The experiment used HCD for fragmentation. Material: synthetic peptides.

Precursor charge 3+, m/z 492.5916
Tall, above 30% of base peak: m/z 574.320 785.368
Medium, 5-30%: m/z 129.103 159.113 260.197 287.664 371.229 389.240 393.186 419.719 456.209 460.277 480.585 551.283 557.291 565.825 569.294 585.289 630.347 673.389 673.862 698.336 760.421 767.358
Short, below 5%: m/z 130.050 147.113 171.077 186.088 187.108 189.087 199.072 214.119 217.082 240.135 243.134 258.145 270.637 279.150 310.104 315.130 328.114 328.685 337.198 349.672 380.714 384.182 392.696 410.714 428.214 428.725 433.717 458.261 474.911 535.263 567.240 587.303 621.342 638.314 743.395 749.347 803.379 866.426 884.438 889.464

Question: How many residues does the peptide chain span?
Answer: Residues: 13.

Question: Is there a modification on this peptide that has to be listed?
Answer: None to report.

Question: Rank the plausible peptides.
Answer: ESEKLESVNAELK
Estimated confidence: very strong
Runners-up: n/a

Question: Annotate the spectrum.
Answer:
m/z 129.10: y1-H2O
m/z 147.11: y1
m/z 159.11: int(SV-CO)
m/z 186.09: int(NA)
m/z 187.11: int(SV)
m/z 189.09: a2
m/z 199.07: b2-H2O
m/z 214.12: int(VN)
m/z 217.08: b2
m/z 240.14: int(EK-H2O)
m/z 243.13: int(LE)
m/z 258.15: int(EK)
m/z 260.20: y2
m/z 279.15: y5-NH3²⁺
m/z 287.66: y5²⁺
m/z 315.13: int(NAE)
m/z 328.11: b3-H2O
m/z 328.69: y6-NH3²⁺
m/z 337.20: y6²⁺
m/z 349.67: b6-H2O²⁺
m/z 371.23: y3-H2O
m/z 380.71: y7²⁺
m/z 389.24: y3
m/z 393.19: b7-H2O²⁺
m/z 428.21: int(NAEL)
m/z 456.21: b4-H2O
m/z 458.26: int(SEKL)
m/z 460.28: y4
m/z 535.26: b10-H2O²⁺
m/z 557.29: y5-NH3
m/z 565.83: y10²⁺
m/z 569.29: b5-H2O
m/z 574.32: y5
m/z 587.30: b5
m/z 621.34: y11-H2O²⁺
m/z 630.35: y11²⁺
m/z 673.39: y6
m/z 673.86: y12²⁺
m/z 698.34: b6-H2O
m/z 743.40: y7-NH3
m/z 760.42: y7
m/z 785.37: b7-H2O
m/z 803.38: b7
m/z 884.44: b8-H2O
m/z 889.46: y8